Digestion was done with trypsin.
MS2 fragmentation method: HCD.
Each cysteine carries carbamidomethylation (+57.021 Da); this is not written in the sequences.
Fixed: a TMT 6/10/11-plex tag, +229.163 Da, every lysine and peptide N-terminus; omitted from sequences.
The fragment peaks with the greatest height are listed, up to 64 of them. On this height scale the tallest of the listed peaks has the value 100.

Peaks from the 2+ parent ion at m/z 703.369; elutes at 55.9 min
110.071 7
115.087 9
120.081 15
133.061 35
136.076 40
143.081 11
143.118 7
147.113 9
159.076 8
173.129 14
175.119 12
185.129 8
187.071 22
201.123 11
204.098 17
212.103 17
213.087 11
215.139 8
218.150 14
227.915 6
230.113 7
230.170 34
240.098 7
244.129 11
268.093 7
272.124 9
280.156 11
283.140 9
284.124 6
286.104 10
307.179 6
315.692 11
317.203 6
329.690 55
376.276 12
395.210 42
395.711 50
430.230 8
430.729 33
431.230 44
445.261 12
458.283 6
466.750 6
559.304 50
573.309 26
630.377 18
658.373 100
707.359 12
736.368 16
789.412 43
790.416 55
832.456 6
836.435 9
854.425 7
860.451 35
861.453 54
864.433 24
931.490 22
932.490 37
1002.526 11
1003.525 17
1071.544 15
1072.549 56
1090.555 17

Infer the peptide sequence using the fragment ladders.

The 2+ precursor at m/z 703.369 corresponds to a neutral mass of 1404.723 Da.

The b series is read from the N-terminus and starts from a proton (1.007):
b1 317.203: +316.196 = S with the terminal +229.16
b2 445.261: +128.058 = Q
b3 559.304: +114.043 = N
b4 658.373: +99.069 = V
b5 789.412: +131.039 = M
b6 860.451: +71.039 = A
b7 931.490: +71.039 = A
b8 1002.526: +71.036 = A
The gap from the last b ion to the whole peptide (MH+, less water) is 385.19, which corresponds to an unresolved gap

The steps fix SQNVMAAA[gap 385.19], where a mass stands for residues that they leave open.

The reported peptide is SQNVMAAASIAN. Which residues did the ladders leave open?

385.19 Da is SIAN, whose residues add up to 385.196.
The peptide's calculated mass is 1404.723 Da.

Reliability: 0.99
Fragment annotation:
* 133.061 = y1
* 187.071 = y2-NH3
* 204.098 = y2
* 212.103 = internal-AAS-H2O
* 230.113 = internal-AAS
* 230.170 = tag ion
* 317.203 = b1
* 445.261 = b2
* 559.304 = b3
* 630.377 = a4
* 658.373 = b4
* 789.412 = b5
* 832.456 = a6
* 860.451 = b6
* 931.490 = b7
* 1002.526 = b8
* 1071.544 = b9-H2O